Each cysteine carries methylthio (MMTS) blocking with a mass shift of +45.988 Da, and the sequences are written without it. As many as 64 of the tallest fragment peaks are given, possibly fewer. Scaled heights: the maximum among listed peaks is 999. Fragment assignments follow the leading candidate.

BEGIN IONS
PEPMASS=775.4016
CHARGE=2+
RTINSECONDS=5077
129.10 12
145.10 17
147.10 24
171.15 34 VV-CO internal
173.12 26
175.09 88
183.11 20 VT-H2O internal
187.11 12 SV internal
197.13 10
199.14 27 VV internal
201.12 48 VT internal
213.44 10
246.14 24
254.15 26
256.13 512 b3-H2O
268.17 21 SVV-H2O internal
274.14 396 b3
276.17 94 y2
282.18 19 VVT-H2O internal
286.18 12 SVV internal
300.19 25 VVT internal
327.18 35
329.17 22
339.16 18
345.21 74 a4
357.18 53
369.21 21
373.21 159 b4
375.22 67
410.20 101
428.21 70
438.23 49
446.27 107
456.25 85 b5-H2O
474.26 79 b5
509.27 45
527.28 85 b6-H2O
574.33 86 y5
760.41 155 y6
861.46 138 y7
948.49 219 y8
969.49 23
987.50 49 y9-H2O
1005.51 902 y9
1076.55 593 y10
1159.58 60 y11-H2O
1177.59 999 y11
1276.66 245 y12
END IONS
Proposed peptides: {"SSVVTAGSTWQAVTR": "high, 99%"}
Formula: C66H108N20O23; Calculated mass: 1548.7896 Da; Precursor mass error: -0.6 ppm; Explained intensity: 86%; Residues the ladder does not order: S1-V3, Q11-V13, T14-R15

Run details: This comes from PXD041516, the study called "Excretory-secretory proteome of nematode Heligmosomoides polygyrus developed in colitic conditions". This sample is of Heligmosomoides polygyrus bakeri origin. Conditions of this sample: material: excretory-secretory products; time: L4 stage (6 days post infection). Proteins were subjected to digestion with trypsin. Which instrument? LTQ Orbitrap Elite.